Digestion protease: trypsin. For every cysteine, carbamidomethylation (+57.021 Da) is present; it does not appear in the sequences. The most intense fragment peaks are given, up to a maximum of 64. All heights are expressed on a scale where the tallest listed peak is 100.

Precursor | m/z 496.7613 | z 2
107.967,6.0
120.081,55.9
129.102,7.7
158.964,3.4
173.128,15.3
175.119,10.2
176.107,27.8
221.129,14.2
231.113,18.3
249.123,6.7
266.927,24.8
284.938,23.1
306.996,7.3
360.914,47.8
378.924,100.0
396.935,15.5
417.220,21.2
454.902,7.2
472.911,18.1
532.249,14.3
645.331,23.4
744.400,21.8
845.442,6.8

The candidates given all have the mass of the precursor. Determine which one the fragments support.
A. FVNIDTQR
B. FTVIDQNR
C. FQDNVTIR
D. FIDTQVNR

B

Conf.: 0.99
Peak assignments: 120.081 (imm. F), 645.331 (y5), 744.400 (y6), 417.220 (y3), 231.113 (b2-H2O), 532.249 (y4), 221.129 (a2), 175.119 (y1), 845.442 (y7), 249.123 (b2)